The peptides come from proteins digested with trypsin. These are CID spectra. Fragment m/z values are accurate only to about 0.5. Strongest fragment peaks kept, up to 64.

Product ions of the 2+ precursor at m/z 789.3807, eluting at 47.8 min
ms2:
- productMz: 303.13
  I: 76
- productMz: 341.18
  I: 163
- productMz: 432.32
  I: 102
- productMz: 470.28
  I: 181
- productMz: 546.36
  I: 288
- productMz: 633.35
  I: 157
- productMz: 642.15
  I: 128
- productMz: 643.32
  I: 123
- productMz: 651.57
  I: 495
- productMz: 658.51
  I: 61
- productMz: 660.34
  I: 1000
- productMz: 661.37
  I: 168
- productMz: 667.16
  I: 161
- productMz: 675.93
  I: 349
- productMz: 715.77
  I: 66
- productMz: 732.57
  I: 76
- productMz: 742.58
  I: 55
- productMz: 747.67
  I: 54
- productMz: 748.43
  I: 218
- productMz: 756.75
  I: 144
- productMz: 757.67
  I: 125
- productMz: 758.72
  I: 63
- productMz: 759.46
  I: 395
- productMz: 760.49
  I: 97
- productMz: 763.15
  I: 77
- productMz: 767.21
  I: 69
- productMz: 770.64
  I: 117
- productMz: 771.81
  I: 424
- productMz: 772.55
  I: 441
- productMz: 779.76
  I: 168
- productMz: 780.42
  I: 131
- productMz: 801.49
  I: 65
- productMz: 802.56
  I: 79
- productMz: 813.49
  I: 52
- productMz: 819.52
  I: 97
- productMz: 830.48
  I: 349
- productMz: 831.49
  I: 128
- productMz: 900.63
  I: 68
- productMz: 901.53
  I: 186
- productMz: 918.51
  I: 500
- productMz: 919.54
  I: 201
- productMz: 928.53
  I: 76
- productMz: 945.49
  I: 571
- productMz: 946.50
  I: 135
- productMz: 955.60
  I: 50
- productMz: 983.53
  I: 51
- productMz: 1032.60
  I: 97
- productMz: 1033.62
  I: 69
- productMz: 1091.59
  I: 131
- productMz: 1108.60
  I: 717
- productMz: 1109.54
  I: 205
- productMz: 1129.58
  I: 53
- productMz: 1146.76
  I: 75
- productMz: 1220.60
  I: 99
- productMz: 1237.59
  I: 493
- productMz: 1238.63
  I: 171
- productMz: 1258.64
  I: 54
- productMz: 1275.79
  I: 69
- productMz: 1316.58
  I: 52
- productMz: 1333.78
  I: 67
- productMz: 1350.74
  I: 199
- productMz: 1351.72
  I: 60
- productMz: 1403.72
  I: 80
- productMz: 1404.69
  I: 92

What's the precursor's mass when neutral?
Neutral mass: 1576.747 Da; formula: (m/z − 1.00728) × 2.

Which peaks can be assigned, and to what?
m/z 303.13: y2 +QR
m/z 432.32: y3 +E
m/z 546.36: y4 +N
m/z 660.34: y5 +N
m/z 759.46: y6 +V
m/z 830.48: y7 +A
m/z 945.49: y8 +D
m/z 1108.60: y9 +Y
m/z 1237.59: y10 +E
m/z 1350.74: y11 +L
m/z 675.93: y11++
m/z 732.57: y12++ +L
m/z 341.18: b3 +NLL
m/z 470.28: b4 +E
m/z 633.35: b5 +Y
m/z 748.43: b6 +D
m/z 819.52: b7 +A
m/z 918.51: b8 +V
m/z 1032.60: b9 +N
m/z 1146.76: b10 +N
m/z 1275.79: b11 +E
m/z 1403.72: b12 +Q
m/z 813.49: y7-NH3
m/z 928.53: y8-NH3
m/z 1091.59: y9-NH3
m/z 1220.60: y10-NH3
m/z 1333.78: y11-NH3
m/z 801.49: b7-H2O
m/z 802.56: b7-NH3
m/z 900.63: b8-H2O
m/z 901.53: b8-NH3
m/z 1129.58: b10-NH3
m/z 1258.64: b11-NH3
m/z 780.42: prec-H2O++
m/z 661.37: y5 isotope
m/z 760.49: y6 isotope
m/z 831.49: y7 isotope
m/z 919.54: b8 isotope
m/z 946.50: y8 isotope
m/z 1033.62: b9 isotope
m/z 1109.54: y9 isotope
m/z 1238.63: y10 isotope
m/z 1351.72: y11 isotope

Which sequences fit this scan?
  NLLEYDAVNNEQR: firm

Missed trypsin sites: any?
None.

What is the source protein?
Protein translocase subunit SecA (secA, A0A1M5ZS08, Butyrivibrio fibrisolvens), residues 615 to 627.

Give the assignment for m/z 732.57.
That peak, m/z 732.57, is y12++: the last 12 residues (LLEYDAVNNEQR), charge 2+.